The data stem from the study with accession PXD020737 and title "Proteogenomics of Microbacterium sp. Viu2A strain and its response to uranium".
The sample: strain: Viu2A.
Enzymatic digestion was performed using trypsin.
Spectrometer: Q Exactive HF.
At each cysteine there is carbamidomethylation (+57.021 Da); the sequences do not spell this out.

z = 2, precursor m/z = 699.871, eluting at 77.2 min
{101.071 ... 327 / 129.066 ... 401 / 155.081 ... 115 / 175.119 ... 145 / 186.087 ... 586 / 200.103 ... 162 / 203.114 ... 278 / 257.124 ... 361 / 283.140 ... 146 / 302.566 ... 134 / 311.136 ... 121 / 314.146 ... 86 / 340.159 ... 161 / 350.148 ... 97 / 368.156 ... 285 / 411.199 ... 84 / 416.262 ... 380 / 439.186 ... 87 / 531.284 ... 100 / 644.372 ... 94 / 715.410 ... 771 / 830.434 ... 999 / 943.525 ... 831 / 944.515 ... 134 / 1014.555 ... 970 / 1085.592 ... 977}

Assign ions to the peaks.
[(175.119, "y1"), (416.262, "y3"), (531.284, "y4"), (644.372, "y5"), (715.410, "y6"), (830.434, "y7"), (943.525, "y8"), (1014.555, "y9"), (1085.592, "y10"), (129.066, "b2"), (186.087, "b3"), (314.146, "b4"), (368.156, "b5-NH3"), (101.071, "a2"), (200.103, "QA internal"), (257.124, "AGQ internal")]

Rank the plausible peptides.
GAGQAALDALDLQR, probability 99%

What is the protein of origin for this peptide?
1-acyl-sn-glycerol-3-phosphate acyltransferase (NMQ05_10675, A0ACD4B290, Microbacterium maritypicum), residues 120 to 133; it is shared, with other genes numbering 1.

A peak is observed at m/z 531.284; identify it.
The peak at m/z 531.284 is the ion y4, which here means the last 4 residues (DLQR), charge 1+.

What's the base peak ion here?
m/z 830.434: y7, the last 7 residues (DALDLQR), charge 1+.